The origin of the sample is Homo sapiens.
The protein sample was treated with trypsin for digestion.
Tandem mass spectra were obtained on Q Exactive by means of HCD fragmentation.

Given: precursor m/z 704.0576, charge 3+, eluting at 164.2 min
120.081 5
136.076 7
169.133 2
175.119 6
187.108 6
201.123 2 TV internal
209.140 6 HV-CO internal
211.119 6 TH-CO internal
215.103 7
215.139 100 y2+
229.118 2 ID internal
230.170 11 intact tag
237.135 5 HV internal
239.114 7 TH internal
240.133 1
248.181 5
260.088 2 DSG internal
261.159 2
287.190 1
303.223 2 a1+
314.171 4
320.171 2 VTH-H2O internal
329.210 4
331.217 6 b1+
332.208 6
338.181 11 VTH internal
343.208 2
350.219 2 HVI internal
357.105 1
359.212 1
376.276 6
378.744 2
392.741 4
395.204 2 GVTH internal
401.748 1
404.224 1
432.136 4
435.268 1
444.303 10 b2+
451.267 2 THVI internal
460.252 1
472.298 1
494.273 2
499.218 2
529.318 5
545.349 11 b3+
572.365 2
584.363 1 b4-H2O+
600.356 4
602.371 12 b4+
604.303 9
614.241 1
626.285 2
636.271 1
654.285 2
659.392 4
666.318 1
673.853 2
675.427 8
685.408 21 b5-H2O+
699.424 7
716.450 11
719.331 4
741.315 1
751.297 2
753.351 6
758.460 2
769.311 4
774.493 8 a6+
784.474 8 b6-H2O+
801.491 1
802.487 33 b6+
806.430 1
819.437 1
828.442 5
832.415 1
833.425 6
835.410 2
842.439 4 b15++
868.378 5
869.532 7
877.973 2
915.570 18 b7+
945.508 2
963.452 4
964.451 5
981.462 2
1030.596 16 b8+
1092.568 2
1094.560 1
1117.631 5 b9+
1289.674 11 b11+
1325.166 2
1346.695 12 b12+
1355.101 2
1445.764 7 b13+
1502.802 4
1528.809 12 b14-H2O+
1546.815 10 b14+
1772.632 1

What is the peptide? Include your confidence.
(tmt)-TLTGTVIDSGDGVTHVIPV
Probability correct: 99%

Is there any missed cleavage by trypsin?
None present.

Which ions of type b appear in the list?
b1, b2, b3, b4, b6, b7, b8, b9, b11, b12, b13, b14 and b15.

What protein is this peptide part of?
Actin-related protein 3 (ACTR3, P61158), residues 162 to 180.

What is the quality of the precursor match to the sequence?
Theory gives m/z 704.0580; the error is then -0.5 ppm.